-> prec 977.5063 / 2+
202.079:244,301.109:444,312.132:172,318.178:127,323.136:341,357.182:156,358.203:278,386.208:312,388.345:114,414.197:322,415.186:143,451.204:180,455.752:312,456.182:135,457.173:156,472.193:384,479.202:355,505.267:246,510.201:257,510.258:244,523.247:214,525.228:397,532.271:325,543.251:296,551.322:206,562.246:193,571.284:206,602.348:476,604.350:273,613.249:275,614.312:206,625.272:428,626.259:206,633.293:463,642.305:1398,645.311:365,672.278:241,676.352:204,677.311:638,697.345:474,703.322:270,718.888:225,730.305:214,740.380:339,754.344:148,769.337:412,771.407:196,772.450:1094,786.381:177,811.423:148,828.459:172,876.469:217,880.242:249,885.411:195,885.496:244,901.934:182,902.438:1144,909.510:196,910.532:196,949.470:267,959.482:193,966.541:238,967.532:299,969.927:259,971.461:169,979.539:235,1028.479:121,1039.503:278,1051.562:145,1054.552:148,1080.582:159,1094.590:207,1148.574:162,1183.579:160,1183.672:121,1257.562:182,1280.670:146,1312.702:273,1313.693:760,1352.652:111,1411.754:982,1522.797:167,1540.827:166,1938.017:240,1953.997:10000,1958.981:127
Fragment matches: 1953.997 p+; 642.305 b6+; 772.450 y7+; 1411.754 y13+; 602.348 y5+; 301.109 b3+; 625.272 b6-NH3+; 525.228 b5-H2O+; 414.197 b4+; 543.251 b5+; 1312.702 y12+; 966.541 y9+; 1094.590 y10+; 614.312 a6+; 909.510 y8+; 971.461 b9-NH3+; 1522.797 y14-H2O+; 1540.827 y14+; 318.178 internal VFA; 1028.479 b10-NH3+; 1352.652 b13+
Candidate: ADNIEVFAQGHGIIQVDK (confidence 99%)
Modifications: none; Theoretical neutral mass: 1952.9956 Da; Share of listed intensity explained: 51%; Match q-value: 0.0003; From protein: Tripeptidyl-peptidase 2 (Tpp2, Q64514); Order not fixed by the main ion series: A1-N3, F7-A8, G12-I13, I14-K18

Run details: Origin (species): Mus musculus. Sample conditions: material: sperm from caudal epididymis; time: 8 weeks old; multiplexed genotypes: Tmem232 knockout and wild type. For digestion, trypsin was used. The data come from timsTOF Pro. Fragment peaks have been charge-reduced to 1+ wherever their charge could be determined.